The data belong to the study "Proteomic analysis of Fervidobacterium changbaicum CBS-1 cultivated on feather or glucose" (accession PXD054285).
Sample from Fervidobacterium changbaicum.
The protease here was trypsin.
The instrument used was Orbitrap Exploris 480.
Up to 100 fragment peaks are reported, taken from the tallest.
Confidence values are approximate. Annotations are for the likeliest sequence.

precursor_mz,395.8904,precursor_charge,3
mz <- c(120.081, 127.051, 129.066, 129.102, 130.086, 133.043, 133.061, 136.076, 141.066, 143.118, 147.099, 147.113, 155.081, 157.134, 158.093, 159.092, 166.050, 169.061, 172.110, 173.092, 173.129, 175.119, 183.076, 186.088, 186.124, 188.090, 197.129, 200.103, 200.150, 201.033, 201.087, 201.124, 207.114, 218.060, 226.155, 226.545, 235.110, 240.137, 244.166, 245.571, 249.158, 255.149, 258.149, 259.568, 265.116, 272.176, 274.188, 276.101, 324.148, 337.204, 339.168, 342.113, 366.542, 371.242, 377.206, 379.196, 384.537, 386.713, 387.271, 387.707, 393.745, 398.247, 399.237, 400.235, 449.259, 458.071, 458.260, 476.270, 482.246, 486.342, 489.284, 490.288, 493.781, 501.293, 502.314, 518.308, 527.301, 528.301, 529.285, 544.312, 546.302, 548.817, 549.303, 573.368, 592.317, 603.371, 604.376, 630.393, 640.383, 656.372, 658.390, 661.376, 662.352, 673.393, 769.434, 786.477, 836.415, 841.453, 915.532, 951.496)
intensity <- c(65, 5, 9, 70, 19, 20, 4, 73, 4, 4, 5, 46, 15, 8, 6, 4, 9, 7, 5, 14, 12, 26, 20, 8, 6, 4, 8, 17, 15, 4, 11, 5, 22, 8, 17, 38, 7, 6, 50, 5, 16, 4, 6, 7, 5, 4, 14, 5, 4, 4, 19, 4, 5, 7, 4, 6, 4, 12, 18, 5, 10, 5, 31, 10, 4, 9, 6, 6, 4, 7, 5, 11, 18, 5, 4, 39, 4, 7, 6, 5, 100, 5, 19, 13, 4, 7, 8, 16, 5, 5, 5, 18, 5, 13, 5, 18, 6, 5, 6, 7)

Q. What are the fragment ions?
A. 147.113 y1; 673.393 y5; 337.204 y5^2+; 786.477 y6; 393.745 y6^2+; 915.532 y7; 458.260 y7^2+; 493.781 y8^2+; 200.103 b2; 129.102 y1-H2O; 130.086 y1-NH3; 258.149 y2-H2O; 656.372 y5-NH3; 449.259 y7-H2O^2+; 548.817 y9-H2O^2+; 549.303 y9-NH3^2+; 183.076 b2-NH3; 172.110 a2

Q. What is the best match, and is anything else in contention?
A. AQAELQRLEK (0.98)

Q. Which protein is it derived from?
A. Lon protease (lon, A0ABX5QTJ4), residues 293 to 302.

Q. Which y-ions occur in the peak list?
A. y1, y5, y6, y7 and y8.